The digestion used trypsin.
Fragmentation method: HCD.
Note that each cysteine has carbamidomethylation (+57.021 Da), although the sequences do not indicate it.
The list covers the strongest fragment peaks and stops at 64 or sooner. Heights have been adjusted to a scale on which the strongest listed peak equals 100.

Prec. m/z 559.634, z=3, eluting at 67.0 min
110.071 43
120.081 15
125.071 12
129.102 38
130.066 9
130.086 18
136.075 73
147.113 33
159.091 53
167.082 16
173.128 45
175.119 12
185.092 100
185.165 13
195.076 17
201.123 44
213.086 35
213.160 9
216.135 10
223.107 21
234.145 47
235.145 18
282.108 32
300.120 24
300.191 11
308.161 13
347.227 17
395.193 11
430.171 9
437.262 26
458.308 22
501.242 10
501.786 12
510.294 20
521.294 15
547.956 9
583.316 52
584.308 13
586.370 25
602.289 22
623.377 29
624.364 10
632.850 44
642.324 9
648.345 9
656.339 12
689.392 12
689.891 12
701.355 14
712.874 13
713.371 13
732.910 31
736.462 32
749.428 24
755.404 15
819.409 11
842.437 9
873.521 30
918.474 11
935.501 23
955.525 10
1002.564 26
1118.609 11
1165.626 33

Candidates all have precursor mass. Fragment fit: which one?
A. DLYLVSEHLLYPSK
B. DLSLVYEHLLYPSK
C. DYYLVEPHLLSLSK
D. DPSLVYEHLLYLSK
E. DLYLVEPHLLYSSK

D: DPSLVYEHLLYLSK. Matched b and y ions stand at 2 for A, 2 for B, 3 for C, 18 for D and 2 for E.

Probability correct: 99%
Ions assigned:
| m/z | ion |
|---|---|
| 110.071 | imm H |
| 129.102 | y1-H2O |
| 130.086 | y1-NH3 |
| 136.075 | imm Y |
| 147.113 | y1 |
| 173.128 | int SL-CO |
| 185.092 | a2 |
| 185.165 | int LV-CO |
| 195.076 | b2-H2O |
| 201.123 | int SL |
| 213.086 | b2 |
| 213.160 | int LV |
| 216.135 | y2-H2O |
| 234.145 | y2 |
| 282.108 | b3-H2O |
| 300.120 | b3 |
| 300.191 | int SLV |
| 347.227 | y3 |
| 395.193 | b4-H2O |
| 430.171 | int YEH |
| 437.262 | y7++ |
| 501.786 | y8++ |
| 510.294 | y4 |
| 521.294 | y13+++ |
| 583.316 | y9++ |
| 584.308 | b10++ |
| 623.377 | y5 |
| 632.850 | y10++ |
| 689.392 | y11++ |
| 689.891 | y11++ M+1 |
| 713.371 | b12-H2O++ |
| 732.910 | y12++ |
| 736.462 | y6 |
| 873.521 | y7 |
| 1002.564 | y8 |
| 1165.626 | y9 |